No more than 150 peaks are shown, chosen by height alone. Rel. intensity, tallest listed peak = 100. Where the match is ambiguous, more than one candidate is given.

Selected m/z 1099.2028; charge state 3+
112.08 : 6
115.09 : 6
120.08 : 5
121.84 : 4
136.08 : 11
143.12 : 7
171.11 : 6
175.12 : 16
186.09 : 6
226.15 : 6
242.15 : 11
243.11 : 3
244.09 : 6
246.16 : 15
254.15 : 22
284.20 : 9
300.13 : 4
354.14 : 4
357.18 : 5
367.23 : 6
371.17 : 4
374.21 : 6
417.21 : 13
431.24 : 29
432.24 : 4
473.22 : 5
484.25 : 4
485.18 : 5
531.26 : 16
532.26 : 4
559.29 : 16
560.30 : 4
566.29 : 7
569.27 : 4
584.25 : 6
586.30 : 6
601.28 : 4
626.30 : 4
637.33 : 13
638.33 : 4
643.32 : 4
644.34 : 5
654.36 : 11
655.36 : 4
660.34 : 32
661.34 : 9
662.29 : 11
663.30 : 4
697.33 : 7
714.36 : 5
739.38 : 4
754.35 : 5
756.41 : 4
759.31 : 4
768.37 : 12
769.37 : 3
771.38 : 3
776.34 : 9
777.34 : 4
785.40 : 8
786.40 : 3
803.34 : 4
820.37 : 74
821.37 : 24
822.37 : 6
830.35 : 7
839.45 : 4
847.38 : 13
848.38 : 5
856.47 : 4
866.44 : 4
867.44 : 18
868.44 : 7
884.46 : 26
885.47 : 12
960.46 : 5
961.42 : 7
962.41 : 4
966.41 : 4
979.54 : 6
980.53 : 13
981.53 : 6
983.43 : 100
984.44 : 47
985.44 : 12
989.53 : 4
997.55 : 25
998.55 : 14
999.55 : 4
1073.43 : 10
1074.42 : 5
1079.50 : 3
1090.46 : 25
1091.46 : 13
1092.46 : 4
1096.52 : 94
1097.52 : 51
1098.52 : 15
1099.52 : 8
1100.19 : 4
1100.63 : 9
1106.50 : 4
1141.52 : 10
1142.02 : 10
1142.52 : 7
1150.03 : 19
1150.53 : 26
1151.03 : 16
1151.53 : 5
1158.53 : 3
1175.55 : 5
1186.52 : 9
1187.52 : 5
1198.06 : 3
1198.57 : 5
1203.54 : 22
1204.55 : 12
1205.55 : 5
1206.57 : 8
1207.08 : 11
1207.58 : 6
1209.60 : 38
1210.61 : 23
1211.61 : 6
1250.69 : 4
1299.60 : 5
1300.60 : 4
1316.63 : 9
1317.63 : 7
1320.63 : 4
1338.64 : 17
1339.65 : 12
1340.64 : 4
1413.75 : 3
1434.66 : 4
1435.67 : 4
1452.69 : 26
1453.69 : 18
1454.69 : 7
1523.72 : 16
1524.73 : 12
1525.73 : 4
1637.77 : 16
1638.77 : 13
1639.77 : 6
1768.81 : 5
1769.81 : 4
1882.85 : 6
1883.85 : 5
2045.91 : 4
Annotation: y1 +R (175.12), y2 +A (246.16), y3 +Q (374.21), y4 +G (431.24), y5 +Q (559.29), y6 +T (660.34), y7 +C(cam) (820.37), y8 +Y (983.43), y9 +L (1096.52), y10 +I (1209.60), y11 +E (1338.64), y12 +N (1452.69), y13 +A (1523.72), y14 +N (1637.77), y15 +M (1768.81), y16 +N (1882.85), y17 +Y (2045.91), y19 2+ +PK(fo) (1150.03), y20 2+ +L (1206.57), b2 +GI (171.11), b3 +L (284.20), b7 (654.36), b8 +M (785.40), b9 +V (884.46), b10 +L (997.55), b12 +PK(fo) (1250.69), b13 +Y (1413.75), y6-NH3 (643.32), y7-NH3 (803.34), y8-NH3 (966.41), y9-NH3 (1079.50), y11-H2O (1320.63), y12-NH3 (1435.67), y19-NH3 2+ (1141.52), y20-NH3 2+ (1198.06), b6-NH3 (566.29), b7-NH3 (637.33), b8-NH3 (768.37), b9-NH3 (867.44), b10-H2O (979.54), b10-NH3 (980.53), a2 (143.12), a9 (856.47), internal QG (186.09), internal PK(fo)-CO (226.15), internal LQ (242.15), internal GNA (243.11), internal NE (244.09), internal PK(fo) (254.15), internal QGN (300.13), internal NEI (357.18), internal LPK(fo) (367.23), internal QGNA (371.17), internal PK(fo)Y (417.21), internal PK(fo)YN (531.26), internal PK(fo)YNM (662.29), internal PK(fo)YNMN (776.34), imm Y (136.08), y4 isotope (432.24), internal PK(fo)YN isotope (532.26), y5 isotope (560.30), b7-NH3 isotope (638.33), b7 isotope (655.36), y6 isotope (661.34), internal PK(fo)YNM isotope (663.30), b8-NH3 isotope (769.37), internal PK(fo)YNMN isotope (777.34), b8 isotope (786.40), y7 isotope (821.37), y7 2nd isotope (822.37), b9-NH3 isotope (868.44), b9 isotope (885.47), b10-NH3 isotope (981.53), y8 isotope (984.44), y8 2nd isotope (985.44), b10 isotope (998.55), b10 2nd isotope (999.55), y9 isotope (1097.52), y9 2nd isotope (1098.52), y9 3rd isotope (1099.52), y19-NH3 2+ isotope (1142.02), y19-NH3 2+ 2nd isotope (1142.52), y19 2+ isotope (1150.53), y19 2+ 2nd isotope (1151.03), y19 2+ 3rd isotope (1151.53), y20-NH3 2+ isotope (1198.57), y20 2+ isotope (1207.08), y20 2+ 2nd isotope (1207.58), y10 isotope (1210.61), y10 2nd isotope (1211.61), y11 isotope (1339.65), y11 2nd isotope (1340.64), y12 isotope (1453.69), y12 2nd isotope (1454.69), y13 isotope (1524.73), y13 2nd isotope (1525.73), y14 isotope (1638.77), y14 2nd isotope (1639.77), y15 isotope (1769.81), y16 isotope (1883.85)
Likeliest peptide: GILQGNAMVLPK(fo)YNMNANEILYC(cam)TQGQAR
Chance of being right: 90%
Modifications: formylation on K12 and carbamidomethylation on C23 | Share of listed intensity explained: 81% | Bonds covered: 23 of 28 | Neutral mass: 3294.587 Da

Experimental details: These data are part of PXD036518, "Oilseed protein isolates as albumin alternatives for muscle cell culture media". Digestion: trypsin. Instrument: Orbitrap Exploris 480, HCD.